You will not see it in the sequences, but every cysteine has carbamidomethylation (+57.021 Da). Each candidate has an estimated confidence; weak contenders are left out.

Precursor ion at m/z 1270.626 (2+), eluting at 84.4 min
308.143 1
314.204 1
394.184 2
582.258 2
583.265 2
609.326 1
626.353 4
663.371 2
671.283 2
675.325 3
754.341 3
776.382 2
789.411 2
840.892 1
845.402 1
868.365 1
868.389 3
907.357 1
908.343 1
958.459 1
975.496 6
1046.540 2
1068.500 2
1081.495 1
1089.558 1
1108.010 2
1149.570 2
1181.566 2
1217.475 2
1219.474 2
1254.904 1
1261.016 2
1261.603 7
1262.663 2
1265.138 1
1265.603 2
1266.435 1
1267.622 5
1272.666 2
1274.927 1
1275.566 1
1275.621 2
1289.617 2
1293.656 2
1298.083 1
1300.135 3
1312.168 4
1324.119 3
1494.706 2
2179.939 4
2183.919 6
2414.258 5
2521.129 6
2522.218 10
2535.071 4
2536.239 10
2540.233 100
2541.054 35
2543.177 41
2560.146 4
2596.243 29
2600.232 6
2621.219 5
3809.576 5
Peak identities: 582.26 y5 | 754.34 y7 +TA | 868.39 y8 +N | 1068.50 y10 +SL | 1181.57 y11 +L | 1494.71 y14 +GQQ | 626.35 b6 | 789.41 b7 +Y | 975.50 b8 +W | 1046.54 b9 +A | 609.33 b6-NH3 | 958.46 b8-NH3 | 1261.60 prec-H2O++
Best hit: DQILGVYWAGQQLSLNTASTSCK, highly likely
Theoretical neutral mass: 2539.2377 Da
Bond coverage: 9 of 22
Observed mass: 2539.237 Da

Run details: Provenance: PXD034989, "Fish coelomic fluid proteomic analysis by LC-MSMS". Enzyme: trypsin. The mass spectrometer used for acquisition was timsTOF Pro.